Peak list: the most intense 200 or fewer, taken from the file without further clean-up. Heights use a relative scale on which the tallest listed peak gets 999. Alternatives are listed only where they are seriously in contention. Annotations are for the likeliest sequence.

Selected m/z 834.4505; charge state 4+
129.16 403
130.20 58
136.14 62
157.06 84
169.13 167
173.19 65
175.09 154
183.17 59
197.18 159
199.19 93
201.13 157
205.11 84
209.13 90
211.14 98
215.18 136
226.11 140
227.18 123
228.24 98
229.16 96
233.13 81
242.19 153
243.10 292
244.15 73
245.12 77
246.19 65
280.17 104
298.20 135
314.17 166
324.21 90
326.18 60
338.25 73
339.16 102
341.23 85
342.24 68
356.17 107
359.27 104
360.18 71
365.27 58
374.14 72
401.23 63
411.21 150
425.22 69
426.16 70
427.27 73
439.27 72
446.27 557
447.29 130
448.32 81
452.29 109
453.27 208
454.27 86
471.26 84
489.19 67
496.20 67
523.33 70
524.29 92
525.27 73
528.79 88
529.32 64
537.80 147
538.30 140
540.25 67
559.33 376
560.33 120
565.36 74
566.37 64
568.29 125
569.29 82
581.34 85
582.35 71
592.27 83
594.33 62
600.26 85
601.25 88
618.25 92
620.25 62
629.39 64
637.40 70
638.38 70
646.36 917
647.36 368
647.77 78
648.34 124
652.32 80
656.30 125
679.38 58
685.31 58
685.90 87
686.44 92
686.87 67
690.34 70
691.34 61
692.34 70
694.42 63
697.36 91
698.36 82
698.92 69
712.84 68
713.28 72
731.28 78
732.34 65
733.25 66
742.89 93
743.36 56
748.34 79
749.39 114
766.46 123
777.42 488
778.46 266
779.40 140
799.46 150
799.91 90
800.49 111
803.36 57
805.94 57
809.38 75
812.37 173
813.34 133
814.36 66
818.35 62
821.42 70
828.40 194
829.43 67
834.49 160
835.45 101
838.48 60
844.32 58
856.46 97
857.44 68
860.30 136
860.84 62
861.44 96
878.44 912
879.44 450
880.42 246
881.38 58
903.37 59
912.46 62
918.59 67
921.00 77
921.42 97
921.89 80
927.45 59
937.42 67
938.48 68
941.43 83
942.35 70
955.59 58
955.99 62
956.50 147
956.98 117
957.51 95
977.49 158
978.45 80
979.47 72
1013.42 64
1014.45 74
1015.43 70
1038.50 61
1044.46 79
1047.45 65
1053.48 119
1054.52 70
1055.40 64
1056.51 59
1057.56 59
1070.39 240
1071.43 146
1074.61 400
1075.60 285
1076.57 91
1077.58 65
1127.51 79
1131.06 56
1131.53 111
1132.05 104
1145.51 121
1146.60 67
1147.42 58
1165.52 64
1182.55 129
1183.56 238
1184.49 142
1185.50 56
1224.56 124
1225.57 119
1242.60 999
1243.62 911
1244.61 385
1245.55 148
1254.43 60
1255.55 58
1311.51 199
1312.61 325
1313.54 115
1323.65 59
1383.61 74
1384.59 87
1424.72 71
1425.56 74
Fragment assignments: 175.09 = y1, 359.27 = y3, 446.27 = y4, 559.33 = y5, 280.17 = y5 2+, 646.36 = y6, 777.42 = y7, 878.44 = y8, 977.49 = y9, 1074.61 = y10, 537.80 = y10 2+, 1145.51 = y11, 1242.60 = y12, 685.90 = y13 2+, 799.46 = y15 2+, 856.46 = y16 2+, 242.19 = b2, 339.16 = b3, 452.29 = b4, 565.36 = b5, 694.42 = b6, 809.38 = b7, 938.48 = b8, 1053.48 = b9, 1182.55 = b10, 1311.51 = b11, 656.30 = b11 2+, 1424.72 = b12, 1131.53 = b20 2+, 157.06 = y1-H2O, 341.23 = y3-H2O, 921.42 = b8-NH3, 1165.52 = b10-NH3, 447.29 = y4 iso1, 560.33 = y5 iso1, 647.36 = y6 iso1, 778.46 = y7 iso1, 879.44 = y8 iso1, 978.45 = y9 iso1, 1054.52 = b9 iso1, 1075.60 = y10 iso1, 1146.60 = y11 iso1, 1243.62 = y12 iso1, 1425.56 = b12 iso1
Best hit: LKPLLEDEDEELAELLNKPAPVTMSLSLAR
Confidence: 99%
Elemental formula: C147H248N36O49S; Monoisotopic mass: 3333.7742 Da; Precursor error: -0.4 ppm; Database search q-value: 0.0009; Source protein: Translation initiation factor IF-2 (infB, Q10XM3); Protein's organism: Trichodesmium erythraeum; Precursor neutral mass: 3333.773 Da; Residues whose order the peaks leave open: L1-K2, A13-E14, L16-N17, L28-A29

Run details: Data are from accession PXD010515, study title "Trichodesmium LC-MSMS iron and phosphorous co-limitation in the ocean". The material is from Trichodesmium erythraeum IMS101. Sample details: strain: IMS101. Cleaved with trypsin. Instrument | Orbitrap Fusion. Fragment masses are of low resolution, good to about 0.5 m/z.